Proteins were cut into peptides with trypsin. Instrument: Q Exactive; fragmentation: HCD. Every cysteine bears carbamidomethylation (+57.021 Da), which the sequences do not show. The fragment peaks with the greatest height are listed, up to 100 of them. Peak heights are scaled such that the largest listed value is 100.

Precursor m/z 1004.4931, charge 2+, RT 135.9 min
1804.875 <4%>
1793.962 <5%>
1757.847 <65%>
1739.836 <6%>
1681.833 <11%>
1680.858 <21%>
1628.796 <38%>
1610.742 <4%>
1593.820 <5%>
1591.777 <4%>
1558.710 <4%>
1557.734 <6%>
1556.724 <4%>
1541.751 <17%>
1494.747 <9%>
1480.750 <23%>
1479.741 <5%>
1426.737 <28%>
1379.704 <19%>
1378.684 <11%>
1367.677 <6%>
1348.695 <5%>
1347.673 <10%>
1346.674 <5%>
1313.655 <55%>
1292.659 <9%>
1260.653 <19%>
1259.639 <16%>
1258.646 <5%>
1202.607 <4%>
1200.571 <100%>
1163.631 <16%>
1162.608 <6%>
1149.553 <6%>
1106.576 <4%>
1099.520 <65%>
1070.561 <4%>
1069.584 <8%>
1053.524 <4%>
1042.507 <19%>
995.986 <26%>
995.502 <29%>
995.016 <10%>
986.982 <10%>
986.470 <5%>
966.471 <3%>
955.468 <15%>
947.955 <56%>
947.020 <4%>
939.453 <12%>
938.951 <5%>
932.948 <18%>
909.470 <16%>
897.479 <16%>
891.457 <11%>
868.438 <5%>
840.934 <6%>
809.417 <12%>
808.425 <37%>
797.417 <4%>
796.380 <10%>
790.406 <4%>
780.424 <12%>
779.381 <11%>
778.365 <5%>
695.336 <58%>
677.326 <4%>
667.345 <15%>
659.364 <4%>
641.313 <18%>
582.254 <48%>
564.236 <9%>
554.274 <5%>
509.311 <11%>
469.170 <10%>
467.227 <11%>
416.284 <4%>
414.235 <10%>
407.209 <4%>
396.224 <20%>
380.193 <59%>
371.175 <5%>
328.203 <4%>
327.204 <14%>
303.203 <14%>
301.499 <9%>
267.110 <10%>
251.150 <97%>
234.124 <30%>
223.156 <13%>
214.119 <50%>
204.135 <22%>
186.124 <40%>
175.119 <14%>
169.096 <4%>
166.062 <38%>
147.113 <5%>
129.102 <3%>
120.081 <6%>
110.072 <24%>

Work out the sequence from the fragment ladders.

The precursor m/z of 1004.4931 at charge 2+ translates to a neutral mass of 2006.972 Da.

y series, C-terminal residue first, counted from water plus a proton (19.018):
y1 175.119: +156.101 = R
y3 407.209: +232.090 = a gap, perhaps M + T
y4 554.274: +147.065 = F
y5 641.313: +87.039 = S
y7 868.438: +227.125 = a gap, perhaps A + R, or L/I + N, or Q + V
y8 955.468: +87.030 = S
y9 1042.507: +87.039 = S
y10 1099.520: +57.013 = G
y11 1200.571: +101.051 = T
y12 1313.655: +113.084 = L/I
y13 1426.737: +113.082 = L/I
y14 1541.751: +115.014 = D
y15 1628.796: +87.045 = S
y16 1757.847: +129.051 = E
Gap from the last y ion to MH+: 250.13 = a gap, perhaps H + L/I

b ions read from the N-terminal end; the starting point is a proton (1.007):
b2 251.150: +250.143 = a gap, perhaps H + L/I
b3 380.193: +129.043 = E
b4 467.227: +87.034 = S
b5 582.254: +115.027 = D
b6 695.336: +113.082 = L/I
b7 808.425: +113.089 = L/I
b8 909.470: +101.045 = T
b10 1053.524: +144.054 = a gap, perhaps G + S
b? 1367.677: +314.153 = a gap, perhaps Q + W

Partial sequence: [gap 250.143]ESDLLTGSS[gap 227.125]SF[gap 232.090]R. L = Leu or Ile.

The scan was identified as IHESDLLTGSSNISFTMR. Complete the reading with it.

250.143: IH, 250.143 by calculation
227.125: NI, 227.127 by calculation
232.090: TM, 232.088 by calculation
The peptide's calculated mass is 2006.973 Da.

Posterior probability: 0.99
Annotation: 110.072 -> imm. H; 120.081 -> imm. F; 175.119 -> y1; 223.156 -> a2; 251.150 -> b2; 267.110 -> HE internal; 380.193 -> b3; 407.209 -> y3; 467.227 -> b4; 469.170 -> HESD internal; 554.274 -> y4; 564.236 -> b5-H2O; 582.254 -> b5; 641.313 -> y5; 667.345 -> a6; 677.326 -> b6-H2O; 695.336 -> b6; 780.424 -> a7; 790.406 -> b7-H2O; 808.425 -> b7; 868.438 -> y7; 891.457 -> b8-H2O; 909.470 -> b8; 938.951 -> y17-H2O 2+; 939.453 -> y17-NH3 2+; 947.955 -> y17 2+; 955.468 -> y8; 995.502 -> precursor-H2O 2+; 995.986 -> precursor-NH3 2+; 1042.507 -> y9; 1053.524 -> b10; 1099.520 -> y10; 1200.571 -> y11; 1313.655 -> y12; 1367.677 -> b13; 1426.737 -> y13; 1541.751 -> y14; 1628.796 -> y15; 1739.836 -> y16-H2O; 1757.847 -> y16